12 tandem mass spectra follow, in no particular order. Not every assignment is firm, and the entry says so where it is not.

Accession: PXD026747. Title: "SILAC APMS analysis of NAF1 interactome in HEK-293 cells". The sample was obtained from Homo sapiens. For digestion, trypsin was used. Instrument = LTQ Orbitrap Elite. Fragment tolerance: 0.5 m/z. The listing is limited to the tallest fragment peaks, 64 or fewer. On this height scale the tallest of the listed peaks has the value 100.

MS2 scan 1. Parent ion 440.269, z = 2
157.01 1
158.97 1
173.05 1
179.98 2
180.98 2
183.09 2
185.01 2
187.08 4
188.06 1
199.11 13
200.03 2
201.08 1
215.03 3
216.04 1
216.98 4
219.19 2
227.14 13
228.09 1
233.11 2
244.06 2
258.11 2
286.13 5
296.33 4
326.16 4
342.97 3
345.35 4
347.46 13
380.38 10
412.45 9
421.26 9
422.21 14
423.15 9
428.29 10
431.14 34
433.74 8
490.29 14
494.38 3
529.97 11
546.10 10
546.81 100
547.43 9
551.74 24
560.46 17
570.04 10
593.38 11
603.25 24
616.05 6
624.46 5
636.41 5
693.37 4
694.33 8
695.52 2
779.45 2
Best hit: unknown

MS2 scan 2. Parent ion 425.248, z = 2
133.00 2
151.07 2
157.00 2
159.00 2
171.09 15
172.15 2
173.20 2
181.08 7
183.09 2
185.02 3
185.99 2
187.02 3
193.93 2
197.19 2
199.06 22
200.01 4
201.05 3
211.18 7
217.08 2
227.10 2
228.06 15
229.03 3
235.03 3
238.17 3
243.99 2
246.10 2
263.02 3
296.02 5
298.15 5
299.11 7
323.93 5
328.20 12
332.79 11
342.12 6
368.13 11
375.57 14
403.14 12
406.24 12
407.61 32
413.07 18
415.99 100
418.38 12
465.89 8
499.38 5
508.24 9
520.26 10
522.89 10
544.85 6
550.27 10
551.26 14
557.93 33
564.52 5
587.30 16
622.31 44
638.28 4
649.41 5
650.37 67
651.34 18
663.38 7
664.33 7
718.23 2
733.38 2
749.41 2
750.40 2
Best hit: VQNLVDR[Label:13C(6)] (98%)
Matched intensity: 31%
Peak assignments: 181.08 = y1, 211.18 = b2-NH3, 228.06 = b2, 296.02 = y2, 342.12 = b3, 375.57 = y6++, 415.99 = p-H2O++, 508.24 = y4, 622.31 = y5

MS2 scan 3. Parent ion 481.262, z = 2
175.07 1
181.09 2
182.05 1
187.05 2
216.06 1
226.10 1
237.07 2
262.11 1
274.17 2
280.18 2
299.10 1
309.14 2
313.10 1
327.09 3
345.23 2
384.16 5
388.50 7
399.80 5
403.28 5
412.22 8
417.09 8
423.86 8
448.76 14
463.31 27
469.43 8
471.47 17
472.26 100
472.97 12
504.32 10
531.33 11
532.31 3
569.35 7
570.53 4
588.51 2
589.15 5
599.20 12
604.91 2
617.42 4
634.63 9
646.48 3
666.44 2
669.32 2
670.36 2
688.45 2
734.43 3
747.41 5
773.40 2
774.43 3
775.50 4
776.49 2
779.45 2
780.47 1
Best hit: EGSALSHVR[Label:13C(6)] (99%)
Matched intensity: 39% | Protein: Protein LSM12 (LSM12, Q3MHD2)
Peak assignments: 181.09 = y1, 274.17 = b3, 280.18 = y2, 327.09 = b4-H2O, 388.50 = y7++, 472.26 = p-H2O++, 504.32 = y4, 617.42 = y5, 775.50 = y7, 776.49 = y7 isotope

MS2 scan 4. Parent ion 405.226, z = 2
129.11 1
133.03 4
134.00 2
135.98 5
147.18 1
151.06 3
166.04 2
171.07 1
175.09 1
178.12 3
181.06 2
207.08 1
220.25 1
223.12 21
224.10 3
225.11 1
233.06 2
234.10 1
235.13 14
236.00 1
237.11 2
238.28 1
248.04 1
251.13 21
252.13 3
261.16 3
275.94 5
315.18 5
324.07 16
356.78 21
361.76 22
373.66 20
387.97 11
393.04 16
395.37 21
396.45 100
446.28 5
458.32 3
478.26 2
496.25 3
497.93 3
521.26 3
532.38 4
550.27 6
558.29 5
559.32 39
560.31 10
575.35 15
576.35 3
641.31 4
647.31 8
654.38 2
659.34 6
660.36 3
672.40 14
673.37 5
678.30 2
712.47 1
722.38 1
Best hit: HITGSYK[Label:2H(4)] (99%)
Matched intensity: 53% | Protein: Lysine--tRNA ligase (KARS1, Q15046)
Peak assignments: 135.98 = immonium Y, 151.06 = y1, 223.12 = a2, 233.06 = b2-H2O, 251.13 = b2, 324.07 = a3, 396.45 = p-H2O++, 458.32 = y4, 478.26 = b5-H2O, 496.25 = b5, 559.32 = y5, 560.31 = y5 isotope, 641.31 = b6-H2O, 654.38 = y6-H2O, 659.34 = b6, 660.36 = b6 isotope, 672.40 = y6, 673.37 = y6 isotope

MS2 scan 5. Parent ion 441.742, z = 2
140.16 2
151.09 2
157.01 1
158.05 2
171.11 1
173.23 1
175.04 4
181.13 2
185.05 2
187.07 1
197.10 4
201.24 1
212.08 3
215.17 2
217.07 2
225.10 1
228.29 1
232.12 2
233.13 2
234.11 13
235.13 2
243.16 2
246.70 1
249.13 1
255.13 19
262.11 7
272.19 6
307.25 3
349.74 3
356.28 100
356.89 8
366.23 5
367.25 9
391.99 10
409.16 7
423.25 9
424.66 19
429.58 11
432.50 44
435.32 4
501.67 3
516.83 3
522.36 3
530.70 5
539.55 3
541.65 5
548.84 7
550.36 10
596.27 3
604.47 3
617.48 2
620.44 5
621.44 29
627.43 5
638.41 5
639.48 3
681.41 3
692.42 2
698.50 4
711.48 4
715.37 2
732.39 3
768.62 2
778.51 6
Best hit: NFWQGVK[Label:2H(4)] (98%)
Matched intensity: 24% | Protein: Gem-associated protein 5 (GEMIN5, Q8TEQ6)
Peak assignments: 232.12 = y2-H2O, 234.11 = a2, 262.11 = b2, 307.25 = y3, 432.50 = p-H2O++, 435.32 = y4, 621.44 = y5, 732.39 = b6

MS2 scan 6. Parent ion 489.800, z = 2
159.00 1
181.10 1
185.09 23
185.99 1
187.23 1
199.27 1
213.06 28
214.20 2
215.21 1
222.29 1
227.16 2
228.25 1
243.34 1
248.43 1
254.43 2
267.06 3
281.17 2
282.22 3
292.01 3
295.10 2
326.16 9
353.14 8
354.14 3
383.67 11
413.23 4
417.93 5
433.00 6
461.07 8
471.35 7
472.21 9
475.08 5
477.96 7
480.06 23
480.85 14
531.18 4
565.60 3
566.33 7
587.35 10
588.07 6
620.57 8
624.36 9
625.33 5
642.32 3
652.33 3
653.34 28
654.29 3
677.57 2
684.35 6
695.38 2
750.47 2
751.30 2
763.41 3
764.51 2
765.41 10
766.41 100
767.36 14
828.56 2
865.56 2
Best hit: LVISASWAK[Label:2H(4)] (98%)
Matched intensity: 52% | Protein: Exocyst complex component 4 (EXOC4, Q96A65)
Peak assignments: 185.09 = a2, 213.06 = b2, 326.16 = b3, 383.67 = y7++, 413.23 = b4, 566.33 = y5, 653.34 = y6, 654.29 = y6 isotope, 766.41 = y7, 767.36 = y7 isotope

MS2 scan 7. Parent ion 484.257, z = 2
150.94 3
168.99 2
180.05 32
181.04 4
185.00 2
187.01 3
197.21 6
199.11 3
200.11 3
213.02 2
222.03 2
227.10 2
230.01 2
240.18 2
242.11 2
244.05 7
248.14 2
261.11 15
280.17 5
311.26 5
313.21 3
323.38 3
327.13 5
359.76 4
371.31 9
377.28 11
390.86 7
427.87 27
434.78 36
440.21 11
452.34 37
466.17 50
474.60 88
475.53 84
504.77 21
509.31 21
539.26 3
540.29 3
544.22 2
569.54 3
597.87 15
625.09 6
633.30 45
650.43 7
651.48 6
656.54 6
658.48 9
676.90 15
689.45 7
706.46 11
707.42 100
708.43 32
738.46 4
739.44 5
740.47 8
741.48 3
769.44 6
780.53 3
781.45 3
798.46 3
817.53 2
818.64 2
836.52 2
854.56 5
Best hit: LM[Oxidation]GPETTAK[Label:2H(4)] (99%)
Matched intensity: 24% | Protein: Glycogen debranching enzyme (AGL, P35573)
Peak assignments: 261.11 = b2, 323.38 = y3, 427.87 = y8++, 544.22 = b5, 650.43 = y6, 689.45 = y7-H2O, 707.42 = y7, 708.43 = y7 isotope, 817.53 = b8, 836.52 = y8-H2O, 854.56 = y8

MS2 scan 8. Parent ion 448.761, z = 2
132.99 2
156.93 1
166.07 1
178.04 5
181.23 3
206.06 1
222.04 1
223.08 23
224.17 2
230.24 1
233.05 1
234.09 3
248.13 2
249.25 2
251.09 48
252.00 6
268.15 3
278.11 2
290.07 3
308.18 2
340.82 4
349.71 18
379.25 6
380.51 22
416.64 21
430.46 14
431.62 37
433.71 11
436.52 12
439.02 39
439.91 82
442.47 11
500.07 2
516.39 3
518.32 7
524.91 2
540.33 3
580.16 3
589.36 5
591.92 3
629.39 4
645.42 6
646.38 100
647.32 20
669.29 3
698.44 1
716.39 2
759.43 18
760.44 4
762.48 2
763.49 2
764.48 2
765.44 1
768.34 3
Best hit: HLGAHLSR[Label:13C(6)] (99%)
Matched intensity: 64% | Protein: Arf-GAP with GTPase, ANK repeat and PH domain-containing protein 3 (AGAP3, Q96P47)
Peak assignments: 181.23 = y1, 223.08 = a2, 234.09 = b2-NH3, 251.09 = b2, 268.15 = y2, 290.07 = b3-H2O, 308.18 = b3, 349.71 = b7-H2O++, 379.25 = b4, 380.51 = y7++, 439.91 = p-H2O++, 516.39 = b5, 518.32 = y4, 589.36 = y5, 646.38 = y6, 647.32 = y6 isotope, 716.39 = b7, 759.43 = y7, 760.44 = y7 isotope

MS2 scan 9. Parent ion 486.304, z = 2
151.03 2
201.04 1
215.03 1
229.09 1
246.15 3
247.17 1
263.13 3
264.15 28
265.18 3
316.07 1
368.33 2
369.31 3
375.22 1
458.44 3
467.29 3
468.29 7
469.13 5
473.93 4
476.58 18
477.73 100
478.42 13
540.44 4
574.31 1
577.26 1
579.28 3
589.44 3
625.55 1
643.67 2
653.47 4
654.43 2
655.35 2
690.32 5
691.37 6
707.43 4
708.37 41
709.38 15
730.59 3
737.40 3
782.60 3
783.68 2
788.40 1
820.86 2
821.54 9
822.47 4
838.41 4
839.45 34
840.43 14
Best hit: K[Label:2H(4)]GEIFELK[Label:2H(4)] (99%)
Matched intensity: 72%
Peak assignments: 151.03 = y1, 264.15 = y2, 477.73 = p-H2O++, 540.44 = y4, 579.28 = b5, 653.47 = y5, 654.43 = y5 isotope, 690.32 = b6-H2O, 691.37 = b6-NH3, 708.37 = b6, 709.38 = b6 isotope, 782.60 = y6, 783.68 = y6 isotope, 821.54 = b7, 839.45 = y7, 840.43 = y7 isotope

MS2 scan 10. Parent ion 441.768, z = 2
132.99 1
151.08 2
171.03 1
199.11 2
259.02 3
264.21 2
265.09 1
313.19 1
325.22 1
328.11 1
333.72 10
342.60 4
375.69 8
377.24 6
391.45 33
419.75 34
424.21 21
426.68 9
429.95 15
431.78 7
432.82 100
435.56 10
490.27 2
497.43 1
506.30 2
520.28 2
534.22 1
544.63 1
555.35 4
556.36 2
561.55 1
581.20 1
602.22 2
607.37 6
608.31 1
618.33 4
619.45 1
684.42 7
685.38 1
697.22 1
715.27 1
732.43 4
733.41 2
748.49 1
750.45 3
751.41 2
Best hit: TPEER[Label:13C(6)]LK[Label:2H(4)] (99%)
Matched intensity: 51%
Peak assignments: 333.72 = y5-H2O++, 342.60 = y5++, 391.45 = y6++, 432.82 = p-H2O++, 555.35 = y4, 556.36 = y4 isotope, 684.42 = y5, 685.38 = y5 isotope, 732.43 = b6, 733.41 = b6 isotope

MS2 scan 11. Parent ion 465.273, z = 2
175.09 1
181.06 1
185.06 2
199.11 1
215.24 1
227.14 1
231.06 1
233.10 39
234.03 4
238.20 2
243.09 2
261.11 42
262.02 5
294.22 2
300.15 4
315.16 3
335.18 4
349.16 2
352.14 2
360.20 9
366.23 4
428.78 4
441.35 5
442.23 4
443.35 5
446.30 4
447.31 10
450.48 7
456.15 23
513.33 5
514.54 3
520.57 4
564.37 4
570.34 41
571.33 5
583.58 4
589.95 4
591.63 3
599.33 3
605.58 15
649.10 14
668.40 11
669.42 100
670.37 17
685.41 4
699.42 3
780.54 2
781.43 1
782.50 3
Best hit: FLVGFTNK[Label:2H(4)] (99%)
Matched intensity: 68% | Protein: Translocon-associated protein subunit alpha (SSR1, P43307)
Peak assignments: 233.10 = a2, 243.09 = b2-H2O, 261.11 = b2, 335.18 = y6++, 360.20 = b3, 366.23 = y3, 456.15 = p-H2O++, 513.33 = y4, 564.37 = b5, 570.34 = y5, 571.33 = y5 isotope, 669.42 = y6, 670.37 = y6 isotope, 782.50 = y7

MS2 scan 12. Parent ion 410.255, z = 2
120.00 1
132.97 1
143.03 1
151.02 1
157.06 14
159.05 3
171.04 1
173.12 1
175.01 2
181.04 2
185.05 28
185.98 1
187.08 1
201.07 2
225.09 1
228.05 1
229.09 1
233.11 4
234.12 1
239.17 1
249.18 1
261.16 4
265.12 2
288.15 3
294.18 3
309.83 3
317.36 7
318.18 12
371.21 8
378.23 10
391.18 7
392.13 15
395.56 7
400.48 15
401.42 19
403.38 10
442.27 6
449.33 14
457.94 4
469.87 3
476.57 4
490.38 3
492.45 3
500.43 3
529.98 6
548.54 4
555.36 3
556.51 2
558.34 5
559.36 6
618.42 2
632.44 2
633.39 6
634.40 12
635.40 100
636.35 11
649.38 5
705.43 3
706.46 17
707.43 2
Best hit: IAWALNK[Label:2H(4)] (99%)
Matched intensity: 59%
Peak assignments: 157.06 = a2, 159.05 = immonium W, 185.05 = b2, 265.12 = y2, 318.18 = y5++, 371.21 = b3, 378.23 = y3, 401.42 = p-H2O++, 442.27 = b4, 449.33 = y4, 555.36 = b5, 618.42 = y5-NH3, 635.40 = y5, 636.35 = y5 isotope, 706.46 = y6, 707.43 = y6 isotope